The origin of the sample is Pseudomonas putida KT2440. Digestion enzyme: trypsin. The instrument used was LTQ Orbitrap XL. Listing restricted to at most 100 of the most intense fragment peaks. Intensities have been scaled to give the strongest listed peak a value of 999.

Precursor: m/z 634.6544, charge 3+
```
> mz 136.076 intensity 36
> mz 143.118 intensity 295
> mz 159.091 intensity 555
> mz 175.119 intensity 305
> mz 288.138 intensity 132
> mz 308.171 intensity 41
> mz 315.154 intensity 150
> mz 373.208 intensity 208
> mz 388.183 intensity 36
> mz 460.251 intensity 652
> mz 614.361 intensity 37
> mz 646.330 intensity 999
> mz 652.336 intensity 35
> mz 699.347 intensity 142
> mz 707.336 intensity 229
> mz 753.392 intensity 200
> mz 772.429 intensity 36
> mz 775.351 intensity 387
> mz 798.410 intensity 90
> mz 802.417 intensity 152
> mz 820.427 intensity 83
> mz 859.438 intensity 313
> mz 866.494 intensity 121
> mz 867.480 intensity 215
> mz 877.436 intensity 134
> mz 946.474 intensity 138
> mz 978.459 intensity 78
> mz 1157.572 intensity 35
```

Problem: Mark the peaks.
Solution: y1 +R 175.12; y4 +GLD 460.25; y5 +W 646.33; y6++ +V 373.21; y7 +G 802.42; y8 +G 859.44; y9 +S 946.47; b3 +GLH 308.17; b6 +YLD 699.35; b7 +V 798.41; b12 1157.57; y5-NH3++ 315.15; a2 143.12; imm(Y) 136.08; imm(W) 159.09

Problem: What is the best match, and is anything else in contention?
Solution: GLHYLDVGTSGGVWGLDR
Estimated confidence: 99%

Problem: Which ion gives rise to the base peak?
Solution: It is y5 at m/z 646.330: the last 5 residues (WGLDR), charge 1+.

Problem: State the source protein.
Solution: 6-phosphogluconate dehydrogenase, decarboxylating (gntZ, Q88FP6), residues 112 to 129.

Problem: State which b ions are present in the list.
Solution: b3, b6, b7 and b12.